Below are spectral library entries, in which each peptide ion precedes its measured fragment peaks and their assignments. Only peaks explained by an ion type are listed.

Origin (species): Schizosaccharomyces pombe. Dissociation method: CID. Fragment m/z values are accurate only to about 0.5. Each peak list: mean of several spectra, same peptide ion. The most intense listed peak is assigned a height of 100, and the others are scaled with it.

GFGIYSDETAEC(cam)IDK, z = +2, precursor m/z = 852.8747
347.20 9% a4
375.20 9% y3 or b4
510.30 9% a5
535.30 25% y4
536.30 3% y4 M+1
538.30 6% b5
607.40 6% b6-H2O
625.20 4% b6
664.40 39% y5
735.40 17% y6
736.50 4% y6 M+1
740.20 5% b7
819.30 3% y7-NH3
836.40 27% y7
837.30 6% y7 M+1
843.90 9% precursor-H2O++
869.30 2% b8
947.50 5% y8-H2O
952.40 5% b9-H2O
953.50 2% b9-H2O M+1
965.50 13% y8
966.40 3% y8 M+1
970.50 5% b9
1023.30 8% b10-H2O
1024.40 3% b10-H2O M+1
1041.50 8% b10
1042.40 2% b10 M+1
1063.40 2% y9-NH3
1080.40 24% y9
1081.60 6% y9 M+1
1149.50 5% y10-H2O
1152.50 8% b11-H2O
1153.30 4% b11-H2O M+1
1167.40 63% y10
1168.40 20% y10 M+1
1170.40 12% b11
1171.50 3% b11 M+1
1312.60 10% b12-H2O or y11-H2O
1330.50 100% y11 or b12
1426.70 16% y12-NH3
1443.80 9% y12 or b13
1558.50 6% b14
1559.50 4% b14 M+1
Confidence: 0.99

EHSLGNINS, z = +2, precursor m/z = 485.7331
220.10 26% y2
249.00 18% b2-H2O
267.10 8% b2
333.10 11% y3
336.10 16% b3-H2O
504.30 6% y5
617.40 4% y6
620.30 52% b6-H2O
638.30 39% b6
639.20 3% b6 M+1
686.40 14% y7-H2O
687.50 8% y7-H2O M+1
704.30 6% y7
733.40 66% b7-H2O
751.40 100% b7
752.30 18% b7 M+1
847.50 13% b8-H2O
865.40 13% b8
Confidence: 0.99

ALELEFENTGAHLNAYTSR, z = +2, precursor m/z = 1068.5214
363.30 14% y3
526.30 24% y4
527.40 7% y4 M+1
556.50 8% b5
597.30 21% y5
653.00 8% y12++
694.20 9% y6-NH3
711.40 68% y6
712.40 17% y6 M+1
791.10 37% y14++
824.50 55% y7
825.50 11% y7 M+1
832.40 17% b7
855.70 20% y15++
911.90 22% y16++
943.50 9% y8-H2O
961.50 100% y8
962.60 37% y8 M+1
976.60 25% y17++
1032.40 38% y9
1033.50 40% y18++
1089.40 54% y10
1190.60 39% y11
1191.60 19% y11 M+1
1286.60 10% y12-H2O
1287.60 17% y12-NH3
1304.60 60% y12
1305.50 31% y12 M+1
1312.60 39% b12
1313.50 15% b12 M+1
1408.60 13% b13-NH3
1409.40 9% b13-NH3 M+1
1425.50 47% b13
1426.60 29% b13 M+1
1433.60 42% y13
1539.70 16% b14
1540.70 16% b14 M+1
1580.70 35% y14
1581.50 17% y14 M+1
1610.60 22% b15
1611.40 17% b15 M+1
1709.80 17% y15
1756.70 9% b16-NH3
1773.90 22% b16
1774.80 23% b16 M+1
1856.80 8% b17-H2O
Confidence: 0.99

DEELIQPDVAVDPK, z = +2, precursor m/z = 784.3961
245.30 4% b2
359.30 13% y3
374.10 6% b3
487.30 28% b4
529.20 11% y5
582.20 9% b5-H2O
600.40 46% b5
601.40 13% b5 M+1
711.50 8% b6-NH3
728.40 44% b6
729.50 4% b6 M+1
840.50 100% y8
841.60 24% y8 M+1
968.50 71% y9
969.50 21% y9 M+1
1039.40 12% b9
1081.40 20% y10
1194.60 8% y11
1324.60 18% b12
Confidence: 0.99

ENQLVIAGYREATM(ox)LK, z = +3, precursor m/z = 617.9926
467.30 17% b4-H2O
514.30 2% y8++
543.00 12% y9++
566.30 18% b5-H2O
578.50 36% y10++
635.10 100% y11++
684.60 56% y12++
708.50 3% y6
741.20 31% y13++
805.30 11% y14++
Confidence: 0.99

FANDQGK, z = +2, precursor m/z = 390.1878
147.10 2% y1
191.10 24% a2
204.20 3% y2
219.10 23% b2
314.20 2% y3-H2O
332.20 8% y3
381.50 19% precursor-H2O++
447.30 7% y4
448.20 8% b4
544.30 3% y5-NH3
561.30 100% y5
562.30 11% y5 M+1
632.30 15% y6
633.30 3% b6
Confidence: 0.99